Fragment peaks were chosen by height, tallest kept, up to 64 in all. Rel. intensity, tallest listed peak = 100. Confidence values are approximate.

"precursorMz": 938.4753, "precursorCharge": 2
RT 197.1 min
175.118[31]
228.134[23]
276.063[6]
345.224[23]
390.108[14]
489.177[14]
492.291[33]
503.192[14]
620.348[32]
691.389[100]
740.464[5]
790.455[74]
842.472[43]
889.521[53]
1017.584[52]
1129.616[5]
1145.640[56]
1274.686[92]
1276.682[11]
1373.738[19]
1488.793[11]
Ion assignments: y1 +R = 175.118 | y3 +GI = 345.224 | y4 +F = 492.291 | y5 +Q = 620.348 | y6 +A = 691.389 | y7 +V = 790.455 | y8 +V = 889.521 | y9 +Q = 1017.584 | y10 +Q = 1145.640 | y11 +E = 1274.686 | y12 +V = 1373.738 | y13 +D = 1488.793 | b2 +IN = 228.134 | b4 +C(cam)D = 503.192 | C(cam)D internal = 276.063 | NC(cam)D internal = 390.108 | NC(cam)DV internal = 489.177
Possible peptides: {"INC(cam)DVEQQVVAQFGIR": "almost certain"}
PTMs: carbamidomethylation on C3
Intensity explained: 91%
Organism: Pseudomonas putida
Measured neutral mass: 1874.936 Da
Residues the ladder does not order: I1-N2, G14-I15

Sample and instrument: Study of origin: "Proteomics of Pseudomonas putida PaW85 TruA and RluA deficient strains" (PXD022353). Material from Pseudomonas putida KT2440 was analysed. Experimental condition: strain: PaW85 (KT2440 isogenic); material: whole cells; genotype: truA deletion; medium: M9 glucose + casamino acids; time: mid-log phase. Protease for the digest: trypsin. Mass spectrometer: LTQ Orbitrap XL.